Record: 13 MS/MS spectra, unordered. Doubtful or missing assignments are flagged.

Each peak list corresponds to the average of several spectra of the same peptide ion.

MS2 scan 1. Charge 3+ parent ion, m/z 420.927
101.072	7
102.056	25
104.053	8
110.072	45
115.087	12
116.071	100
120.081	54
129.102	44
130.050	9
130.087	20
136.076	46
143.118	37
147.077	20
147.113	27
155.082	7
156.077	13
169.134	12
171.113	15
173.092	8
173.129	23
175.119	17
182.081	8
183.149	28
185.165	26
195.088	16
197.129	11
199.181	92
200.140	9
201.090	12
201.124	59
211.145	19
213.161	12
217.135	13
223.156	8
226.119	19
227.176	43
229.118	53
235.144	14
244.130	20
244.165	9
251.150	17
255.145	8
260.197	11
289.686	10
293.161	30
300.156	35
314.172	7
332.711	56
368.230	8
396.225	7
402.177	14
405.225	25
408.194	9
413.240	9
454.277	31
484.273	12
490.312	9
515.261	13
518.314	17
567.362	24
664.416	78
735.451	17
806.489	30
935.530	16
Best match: LLVEAAPLGHIK
Confidence: 0.99
Alternative assignments: nothing close
Modifications: none
Matched intensity: 43%
Annotated peaks: 102.056 is immonium E, 110.072 is immonium H, 129.102 is y1-18, 130.087 is y1-17, 147.113 is y1, 199.181 is a2, 227.176 is b2, 260.197 is y2, 300.156 is internal-VEA, 332.711 is y6^2+, 368.230 is y7^2+, 405.225 is internal-PLGH, 413.240 is internal-LVEA, 454.277 is y4, 518.314 is internal-PLGHI, 567.362 is y5, 664.416 is y6, 735.451 is y7, 806.489 is y8, 935.530 is y9

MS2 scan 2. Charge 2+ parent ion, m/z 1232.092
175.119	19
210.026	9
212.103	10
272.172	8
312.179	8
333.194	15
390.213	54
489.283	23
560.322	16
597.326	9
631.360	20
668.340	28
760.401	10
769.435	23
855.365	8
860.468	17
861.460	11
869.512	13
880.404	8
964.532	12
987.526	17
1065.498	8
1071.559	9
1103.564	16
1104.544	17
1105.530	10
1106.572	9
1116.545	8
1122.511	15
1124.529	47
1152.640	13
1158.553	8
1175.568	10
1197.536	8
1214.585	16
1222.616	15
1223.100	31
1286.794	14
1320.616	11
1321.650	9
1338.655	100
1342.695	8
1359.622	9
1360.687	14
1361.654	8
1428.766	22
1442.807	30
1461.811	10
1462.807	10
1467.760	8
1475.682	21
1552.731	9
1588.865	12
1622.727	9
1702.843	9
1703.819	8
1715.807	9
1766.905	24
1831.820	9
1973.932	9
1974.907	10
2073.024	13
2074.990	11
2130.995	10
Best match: LTPN(+0.98)FSTWRPC(+57.02)DQVEAAVGWK
Confidence: 0.99
Alternative assignments: nothing close
Modifications: deamidation on N4 and carbamidomethylation on C11
Matched intensity: 26%
Annotated peaks: 333.194 is y2, 390.213 is y3, 489.283 is y4, 560.322 is y5, 631.360 is y6, 760.401 is y7, 987.526 is y9, 1104.544 is b9, 1105.530 is b9 isotope, 1175.568 is y20^2+, 1223.100 is precursor-18^2+, 1359.622 is y12, 1361.654 is b11, 1974.907 is b17, 2130.995 is b19

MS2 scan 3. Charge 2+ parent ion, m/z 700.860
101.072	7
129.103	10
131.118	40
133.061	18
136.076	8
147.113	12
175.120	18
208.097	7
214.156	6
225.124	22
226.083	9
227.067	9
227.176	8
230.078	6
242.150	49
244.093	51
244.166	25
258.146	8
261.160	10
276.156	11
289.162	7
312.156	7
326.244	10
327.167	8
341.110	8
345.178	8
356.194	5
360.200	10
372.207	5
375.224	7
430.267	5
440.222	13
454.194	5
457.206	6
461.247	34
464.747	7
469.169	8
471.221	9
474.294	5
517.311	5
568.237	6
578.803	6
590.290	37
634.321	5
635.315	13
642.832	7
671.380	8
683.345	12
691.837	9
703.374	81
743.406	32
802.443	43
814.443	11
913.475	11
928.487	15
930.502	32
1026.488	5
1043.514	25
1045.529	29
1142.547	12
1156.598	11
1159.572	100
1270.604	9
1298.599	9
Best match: LQNDQVLETANR
Confidence: 0.99
Alternative assignments: nothing close
Modifications: none
Matched intensity: 58%
Annotated peaks: 101.072 is immonium Q, 175.120 is y1, 214.156 is a2, 225.124 is b2-17, 230.078 is internal-ND, 242.150 is b2, 244.093 is internal-DQ, 289.162 is y2, 356.194 is b3, 360.200 is y3, 454.194 is b4-17, 457.206 is internal-NDQV, 461.247 is y4, 471.221 is b4, 590.290 is y5, 635.315 is y11-18^2+, 703.374 is y6, 802.443 is y7, 913.475 is y8-17, 930.502 is y8, 1045.529 is y9, 1142.547 is y10-17, 1159.572 is y10, 1270.604 is y11-17

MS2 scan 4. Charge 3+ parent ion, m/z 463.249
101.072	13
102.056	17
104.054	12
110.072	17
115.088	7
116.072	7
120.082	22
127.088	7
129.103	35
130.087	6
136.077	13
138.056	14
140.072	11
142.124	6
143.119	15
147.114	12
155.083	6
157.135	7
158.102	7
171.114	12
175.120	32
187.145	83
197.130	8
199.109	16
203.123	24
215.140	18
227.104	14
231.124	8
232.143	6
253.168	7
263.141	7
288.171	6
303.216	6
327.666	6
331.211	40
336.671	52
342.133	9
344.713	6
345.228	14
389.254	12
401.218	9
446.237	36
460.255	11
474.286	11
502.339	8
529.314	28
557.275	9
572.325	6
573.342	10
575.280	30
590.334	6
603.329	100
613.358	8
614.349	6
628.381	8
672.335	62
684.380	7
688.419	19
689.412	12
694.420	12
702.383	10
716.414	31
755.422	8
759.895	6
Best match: LRGFELPEDVGR
Confidence: 0.99
Alternative assignments: nothing close
Modifications: none
Matched intensity: 50%
Annotated peaks: 102.056 is immonium E, 120.082 is immonium F, 127.088 is b2-17^2+, 175.120 is y1, 199.109 is internal-PE-28, 227.104 is internal-PE, 232.143 is y2, 253.168 is b2-17, 327.666 is y6-18^2+, 331.211 is y3, 336.671 is y6^2+, 342.133 is internal-PED, 446.237 is y4, 474.286 is b4, 557.275 is y5-18, 575.280 is y5, 603.329 is b5, 672.335 is y6, 688.419 is a6, 689.412 is a6 isotope, 716.414 is b6

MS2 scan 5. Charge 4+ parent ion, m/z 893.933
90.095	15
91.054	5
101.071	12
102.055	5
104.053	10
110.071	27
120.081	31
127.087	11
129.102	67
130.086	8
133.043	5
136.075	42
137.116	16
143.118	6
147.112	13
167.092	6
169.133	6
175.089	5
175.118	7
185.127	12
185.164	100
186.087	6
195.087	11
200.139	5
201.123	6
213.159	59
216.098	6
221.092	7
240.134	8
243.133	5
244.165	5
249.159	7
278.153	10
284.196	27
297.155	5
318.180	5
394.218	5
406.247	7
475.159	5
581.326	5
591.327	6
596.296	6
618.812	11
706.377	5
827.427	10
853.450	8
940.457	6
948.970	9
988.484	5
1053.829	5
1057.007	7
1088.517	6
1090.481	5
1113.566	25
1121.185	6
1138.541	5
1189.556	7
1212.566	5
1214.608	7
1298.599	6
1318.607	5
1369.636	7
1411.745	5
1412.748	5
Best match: LVAMGGIGHTSC(+57.02)LYTDQDNQPARVSYFGQKMK
Confidence: 0.90
Alternative assignments: nothing close
Modifications: carbamidomethylation on C12
Matched intensity: 67%
Annotated peaks: 101.071 is immonium Q, 104.053 is immonium M, 110.071 is immonium H, 120.081 is immonium F, 129.102 is y1-18, 130.086 is y1-17, 133.043 is immonium C(cam), 136.075 is immonium Y, 147.112 is y1, 167.092 is internal-GH-28, 185.164 is a2, 186.087 is internal-GQ, 195.087 is internal-GH, 213.159 is b2, 278.153 is y2, 284.196 is b3, 297.155 is internal-QPA, 406.247 is y3, 591.327 is y5, 706.377 is y12^2+, 827.427 is y14^2+, 940.457 is y16-17^2+, 948.970 is y16^2+, 988.484 is y8, 1057.007 is y18^2+, 1138.541 is y19^2+, 1318.607 is y22^2+, 1411.745 is y12, 1412.748 is y12 isotope

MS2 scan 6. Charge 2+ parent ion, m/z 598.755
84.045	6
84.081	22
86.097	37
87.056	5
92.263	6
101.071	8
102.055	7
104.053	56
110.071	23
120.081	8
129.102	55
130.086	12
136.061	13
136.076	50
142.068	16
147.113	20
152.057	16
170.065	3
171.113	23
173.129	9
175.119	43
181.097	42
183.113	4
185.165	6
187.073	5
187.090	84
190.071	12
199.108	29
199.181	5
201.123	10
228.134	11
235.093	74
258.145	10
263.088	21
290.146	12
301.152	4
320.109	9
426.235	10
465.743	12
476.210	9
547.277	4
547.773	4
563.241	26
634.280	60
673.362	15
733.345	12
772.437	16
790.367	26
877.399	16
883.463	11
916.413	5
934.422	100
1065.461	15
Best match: MMGSGVASGEDR
Confidence: 0.99
Alternative assignments: nothing close
Modifications: none
Matched intensity: 42%
Annotated peaks: 84.045 is immonium E-18, 102.055 is immonium E, 104.053 is immonium M, 171.113 is internal-VA, 175.119 is y1, 187.073 is internal-GE, 228.134 is internal-GVA, 235.093 is a2, 258.145 is internal-VAS, 263.088 is b2, 290.146 is y2, 301.152 is internal-GSGV, 320.109 is b3, 476.210 is y4, 733.345 is y7, 790.367 is y8, 877.399 is y9, 916.413 is y10-18, 934.422 is y10, 1065.461 is y11

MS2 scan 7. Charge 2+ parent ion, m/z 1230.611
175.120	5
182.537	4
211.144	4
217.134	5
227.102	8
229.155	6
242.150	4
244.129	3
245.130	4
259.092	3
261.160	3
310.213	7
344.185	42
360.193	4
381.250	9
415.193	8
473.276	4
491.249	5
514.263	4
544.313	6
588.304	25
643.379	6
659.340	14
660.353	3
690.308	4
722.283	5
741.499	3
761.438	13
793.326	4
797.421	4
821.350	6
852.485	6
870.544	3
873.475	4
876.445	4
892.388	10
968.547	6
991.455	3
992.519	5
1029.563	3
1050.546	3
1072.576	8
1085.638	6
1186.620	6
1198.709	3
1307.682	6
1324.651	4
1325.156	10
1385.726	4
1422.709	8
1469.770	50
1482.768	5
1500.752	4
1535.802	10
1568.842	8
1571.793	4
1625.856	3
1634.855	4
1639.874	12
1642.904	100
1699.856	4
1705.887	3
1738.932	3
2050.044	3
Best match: MGGEEFAVAVPSVNPVDGLLMAEK
Confidence: 0.90
Alternative assignments: nothing close
Modifications: none
Matched intensity: 22%
Annotated peaks: 242.150 is internal-AVA, 722.283 is b7, 821.350 is b8, 876.445 is y8, 892.388 is b9, 991.455 is b10, 1072.576 is y10, 1186.620 is y11, 1469.770 is y14, 1568.842 is y15, 1639.874 is y16, 1738.932 is y17

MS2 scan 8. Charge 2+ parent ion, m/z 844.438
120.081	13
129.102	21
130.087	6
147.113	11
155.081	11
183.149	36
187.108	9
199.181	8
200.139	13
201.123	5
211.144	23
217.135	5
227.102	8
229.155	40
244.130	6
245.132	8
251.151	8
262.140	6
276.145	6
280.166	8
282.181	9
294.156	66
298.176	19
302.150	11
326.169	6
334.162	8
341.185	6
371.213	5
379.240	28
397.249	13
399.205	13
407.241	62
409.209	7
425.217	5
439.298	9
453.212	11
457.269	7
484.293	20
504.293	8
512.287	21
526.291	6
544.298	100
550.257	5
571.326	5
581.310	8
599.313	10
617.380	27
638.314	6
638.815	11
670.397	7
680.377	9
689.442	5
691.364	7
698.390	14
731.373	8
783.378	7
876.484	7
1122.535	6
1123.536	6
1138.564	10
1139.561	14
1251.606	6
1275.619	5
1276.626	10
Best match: LSVLHGIN(+0.98)APEFFDK
Confidence: 0.90
Alternative assignments: nothing close
Modifications: deamidation on N8
Matched intensity: 11%
Annotated peaks: 120.081 is immonium F, 129.102 is y1-18, 130.087 is y1-17, 147.113 is y1, 201.123 is b2, 244.130 is y2-18, 262.140 is y2, 282.181 is b3-18, 409.209 is y3, 638.314 is y11^2+, 1275.619 is y11

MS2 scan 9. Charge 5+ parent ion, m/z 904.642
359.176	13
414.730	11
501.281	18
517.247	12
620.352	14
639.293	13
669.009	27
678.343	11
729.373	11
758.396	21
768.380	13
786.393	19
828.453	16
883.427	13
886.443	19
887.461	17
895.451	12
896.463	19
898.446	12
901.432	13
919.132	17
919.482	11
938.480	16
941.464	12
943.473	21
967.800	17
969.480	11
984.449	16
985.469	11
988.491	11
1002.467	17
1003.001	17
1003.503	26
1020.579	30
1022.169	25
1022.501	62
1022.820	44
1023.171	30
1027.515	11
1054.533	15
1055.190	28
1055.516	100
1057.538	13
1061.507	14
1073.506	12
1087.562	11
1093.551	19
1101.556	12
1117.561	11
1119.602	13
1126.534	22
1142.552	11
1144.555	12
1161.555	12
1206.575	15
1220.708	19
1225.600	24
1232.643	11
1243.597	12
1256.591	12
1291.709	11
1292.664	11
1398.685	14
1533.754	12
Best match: LQM(+15.99)QQLQQNN(+0.98)IVYFDLDKYDIRSDFAQMLDAHANFLR
Confidence: 0.50
Alternative assignments: LQM(+15.99)QQLQQN(+0.98)NIVYFDLDKYDIRSDFAQMLDAHANFLR (0.40)
The site of the modification is ambiguous.
Annotated peaks for the leading candidate: 414.730 is y7^2+, 517.247 is b4, 620.352 is y5, 669.009 is y17^3+, 758.396 is b6, 828.453 is y7, 886.443 is b7, 887.461 is b7 isotope, 943.473 is y8, 967.800 is y24^3+, 1003.001 is y17^2+, 1003.503 is y17^2+ isotope, 1022.169 is y25^3+, 1022.501 is y25^3+ isotope, 1022.820 is y25^3+ 2nd isotope, 1023.171 is y25^3+ 3rd isotope, 1055.190 is y26^3+, 1055.516 is y26^3+ isotope, 1225.600 is b10-18, 1243.597 is b10, 1292.664 is b11-64, 1533.754 is y13

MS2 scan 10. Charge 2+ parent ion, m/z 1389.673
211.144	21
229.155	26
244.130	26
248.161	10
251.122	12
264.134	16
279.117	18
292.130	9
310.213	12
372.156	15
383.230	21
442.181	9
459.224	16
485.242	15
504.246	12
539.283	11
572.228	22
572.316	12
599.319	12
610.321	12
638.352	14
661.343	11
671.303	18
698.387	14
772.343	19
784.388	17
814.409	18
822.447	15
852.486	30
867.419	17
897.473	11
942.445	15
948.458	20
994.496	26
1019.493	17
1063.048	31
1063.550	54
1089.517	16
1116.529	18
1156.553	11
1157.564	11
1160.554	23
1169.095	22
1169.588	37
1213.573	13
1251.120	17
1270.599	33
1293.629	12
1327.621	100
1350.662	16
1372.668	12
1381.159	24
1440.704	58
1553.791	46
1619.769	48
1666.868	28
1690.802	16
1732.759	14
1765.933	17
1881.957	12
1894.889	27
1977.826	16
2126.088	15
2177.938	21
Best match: MFYPDPFDVIIIGGGHAGTEAAMAAAR
Confidence: 0.99
Alternative assignments: nothing close
Modifications: none
Matched intensity: 48%
Annotated peaks: 251.122 is a2, 279.117 is b2, 442.181 is b3, 459.224 is internal-PFDV, 572.228 is internal-PDPFD, 572.316 is internal-PFDVI, 661.343 is y7, 671.303 is internal-PDPFDV, 948.458 is y10, 1019.493 is y11, 1063.048 is y22^2+, 1063.550 is y22^2+ isotope, 1156.553 is y12, 1157.564 is y12 isotope, 1169.095 is y24^2+, 1169.588 is y24^2+ isotope, 1213.573 is y13, 1270.599 is y14, 1327.621 is y15, 1381.159 is precursor-17^2+, 1440.704 is y16, 1553.791 is y17, 1666.868 is y18, 1765.933 is y19

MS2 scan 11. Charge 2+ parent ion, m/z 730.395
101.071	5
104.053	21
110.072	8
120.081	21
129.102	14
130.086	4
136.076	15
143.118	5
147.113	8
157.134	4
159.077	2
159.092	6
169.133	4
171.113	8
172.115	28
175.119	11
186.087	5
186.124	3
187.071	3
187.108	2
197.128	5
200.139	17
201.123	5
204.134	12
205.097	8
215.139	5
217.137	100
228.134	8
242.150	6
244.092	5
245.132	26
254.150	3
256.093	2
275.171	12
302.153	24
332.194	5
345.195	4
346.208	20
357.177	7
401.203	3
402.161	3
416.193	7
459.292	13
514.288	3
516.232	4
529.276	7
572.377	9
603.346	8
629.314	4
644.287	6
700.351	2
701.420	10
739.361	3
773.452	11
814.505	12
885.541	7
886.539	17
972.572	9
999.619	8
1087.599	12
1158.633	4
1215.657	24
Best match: MLGADSALEIIAAGK
Confidence: 0.99
Alternative assignments: nothing close
Modifications: none
Matched intensity: 61%
Annotated peaks: 104.053 is immonium M, 129.102 is y1-18, 130.086 is y1-17, 143.118 is internal-LG-28, 147.113 is y1, 159.077 is internal-SA, 171.113 is internal-LG, 186.124 is y2-18, 187.071 is internal-AD, 187.108 is y2-17, 204.134 is y2, 217.137 is a2, 242.150 is internal-LGA, 244.092 is internal-GAD, 245.132 is b2, 275.171 is y3, 302.153 is b3, 346.208 is y4, 357.177 is internal-LGAD, 401.203 is internal-SALE, 459.292 is y5, 572.377 is y6, 701.420 is y7, 814.505 is y8, 885.541 is y9, 972.572 is y10, 1087.599 is y11, 1158.633 is y12, 1215.657 is y13

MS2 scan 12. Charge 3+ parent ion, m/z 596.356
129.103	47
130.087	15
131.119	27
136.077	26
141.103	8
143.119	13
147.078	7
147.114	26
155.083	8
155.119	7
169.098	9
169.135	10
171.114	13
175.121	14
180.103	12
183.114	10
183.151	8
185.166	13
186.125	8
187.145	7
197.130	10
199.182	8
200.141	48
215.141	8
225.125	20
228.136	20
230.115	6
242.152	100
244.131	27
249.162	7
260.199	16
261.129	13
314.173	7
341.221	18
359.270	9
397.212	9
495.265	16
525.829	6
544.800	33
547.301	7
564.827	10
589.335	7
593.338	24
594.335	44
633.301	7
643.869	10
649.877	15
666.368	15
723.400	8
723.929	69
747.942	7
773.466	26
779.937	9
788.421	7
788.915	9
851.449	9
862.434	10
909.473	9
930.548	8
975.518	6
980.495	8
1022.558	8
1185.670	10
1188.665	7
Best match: LQVPALDGERHLVVIK
Confidence: 0.90
Alternative assignments: nothing close
Modifications: none
Matched intensity: 36%
Annotated peaks: 129.103 is y1-18, 130.087 is y1-17, 147.114 is y1, 225.125 is b2-17, 242.152 is b2, 260.199 is y2, 341.221 is b3, 359.270 is y3, 397.212 is internal-PALD, 525.829 is y9^2+, 723.929 is y13^2+, 773.466 is y14^2+

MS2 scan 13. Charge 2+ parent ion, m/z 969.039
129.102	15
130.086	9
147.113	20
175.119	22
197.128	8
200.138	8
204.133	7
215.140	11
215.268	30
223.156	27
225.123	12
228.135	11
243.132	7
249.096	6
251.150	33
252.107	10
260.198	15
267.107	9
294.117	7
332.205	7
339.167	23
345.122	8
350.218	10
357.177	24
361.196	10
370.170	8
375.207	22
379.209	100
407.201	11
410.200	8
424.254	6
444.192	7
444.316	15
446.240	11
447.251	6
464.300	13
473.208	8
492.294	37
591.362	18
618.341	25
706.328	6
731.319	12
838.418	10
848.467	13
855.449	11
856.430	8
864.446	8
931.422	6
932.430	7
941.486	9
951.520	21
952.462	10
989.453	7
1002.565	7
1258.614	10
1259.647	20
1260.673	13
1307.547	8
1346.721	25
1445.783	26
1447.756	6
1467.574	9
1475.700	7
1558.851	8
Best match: LQHIVSGEATAVTADAIIK
Confidence: 0.99
Alternative assignments: nothing close
Modifications: none
Matched intensity: 40%
Annotated peaks: 129.102 is y1-18, 130.086 is y1-17, 147.113 is y1, 225.123 is b2-17, 260.198 is y2, 350.218 is internal-HIV, 361.196 is b3-18, 379.209 is b3, 444.316 is y4, 464.300 is a4, 492.294 is b4, 591.362 is b5, 848.467 is y17^2+, 864.446 is b8, 1002.565 is y10, 1346.721 is y14, 1445.783 is y15, 1558.851 is y16

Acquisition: The sample originates from Escherichia coli. How were the ions fragmented? By HCD.